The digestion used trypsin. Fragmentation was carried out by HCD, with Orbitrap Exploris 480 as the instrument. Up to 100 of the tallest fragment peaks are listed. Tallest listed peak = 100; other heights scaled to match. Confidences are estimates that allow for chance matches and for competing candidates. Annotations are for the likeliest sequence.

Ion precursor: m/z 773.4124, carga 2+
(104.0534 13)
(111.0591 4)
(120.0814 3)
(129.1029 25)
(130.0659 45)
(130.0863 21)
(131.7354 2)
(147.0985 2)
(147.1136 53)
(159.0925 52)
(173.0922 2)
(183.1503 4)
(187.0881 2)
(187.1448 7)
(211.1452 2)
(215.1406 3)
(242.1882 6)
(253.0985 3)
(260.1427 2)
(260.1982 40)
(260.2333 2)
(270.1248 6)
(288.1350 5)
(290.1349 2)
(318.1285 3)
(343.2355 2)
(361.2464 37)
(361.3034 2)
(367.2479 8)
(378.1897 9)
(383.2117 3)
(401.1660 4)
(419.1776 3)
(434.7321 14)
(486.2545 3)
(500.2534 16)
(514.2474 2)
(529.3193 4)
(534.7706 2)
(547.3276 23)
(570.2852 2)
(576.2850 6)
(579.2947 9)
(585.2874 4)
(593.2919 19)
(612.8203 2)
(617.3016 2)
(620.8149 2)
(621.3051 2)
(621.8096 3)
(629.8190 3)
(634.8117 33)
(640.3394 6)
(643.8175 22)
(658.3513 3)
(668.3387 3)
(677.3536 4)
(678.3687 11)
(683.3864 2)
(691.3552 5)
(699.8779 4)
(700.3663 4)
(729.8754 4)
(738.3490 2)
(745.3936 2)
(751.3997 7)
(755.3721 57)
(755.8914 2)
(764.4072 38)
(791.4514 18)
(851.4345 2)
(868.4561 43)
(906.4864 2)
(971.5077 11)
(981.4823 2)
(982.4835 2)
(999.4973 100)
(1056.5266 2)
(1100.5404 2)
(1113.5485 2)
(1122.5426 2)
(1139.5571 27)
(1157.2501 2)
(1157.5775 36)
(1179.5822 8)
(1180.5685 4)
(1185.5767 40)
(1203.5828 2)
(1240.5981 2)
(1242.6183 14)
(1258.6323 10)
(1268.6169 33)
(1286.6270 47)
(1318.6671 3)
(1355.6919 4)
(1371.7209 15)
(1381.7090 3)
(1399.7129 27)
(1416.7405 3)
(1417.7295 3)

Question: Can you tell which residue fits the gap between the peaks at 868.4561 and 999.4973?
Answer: The residue mass of methionine (M) is 131.0405, which matches the gap of 131.0412.

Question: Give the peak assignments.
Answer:
147.1136	y1+
260.1982	y2+
361.2464	y3+
547.3276	y4+
678.3687	y5+
791.4514	y6+
906.4864	y7+
1179.5822	y10+
668.3387	y11++
211.1452	b2+
367.2479	b3+
640.3394	b6+
755.3721	b7+
378.1897	b7++
868.4561	b8+
434.7321	b8++
999.4973	b9+
500.2534	b9++
1185.5767	b10+
593.2919	b10++
1286.6270	b11+
643.8175	b11++
1399.7129	b12+
129.1029	y1-H2O+
130.0863	y1-NH3+
242.1882	y2-H2O+
343.2355	y3-H2O+
529.3193	y4-H2O+
738.3490	b7-NH3+
851.4345	b8-NH3+
981.4823	b9-H2O+
1268.6169	b11-H2O+
634.8117	b11-H2O++
1381.7090	b12-H2O+
691.3552	b12-H2O++
183.1503	a2+
971.5077	a9+
1157.5775	a10+
1258.6323	a11+
1371.7209	a12+
764.4072	prec-H2O++
187.1448	int TI-CO
215.1406	int TI
260.1427	int WT-CO
270.1248	int WT-H2O
288.1350	int WT
290.1349	int MW-CO
318.1285	int MW
401.1660	int MWT-H2O
419.1776	int MWT
104.0534	Imm-M
159.0925	Imm-W
982.4835	b9-H2O+ iso1

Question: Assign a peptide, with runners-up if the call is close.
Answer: PLRGSEDIMWTIK, firm

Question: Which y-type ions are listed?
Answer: y1, y2, y3, y4, y5, y6, y7, y10 and y11.

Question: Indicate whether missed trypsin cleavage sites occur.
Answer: Total missed: 1 (after R3).

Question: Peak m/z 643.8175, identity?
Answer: m/z 643.8175 is identified as b11++, representing the first 11 residues (PLRGSEDIMWT), charge 2+.

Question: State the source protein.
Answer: Adenylyl-sulfate reductase subunit beta (aprB, A0A6N7ISW7, Desulfofundulus thermobenzoicus), residues 79 to 91 (not unique: other genes encoding it, 1).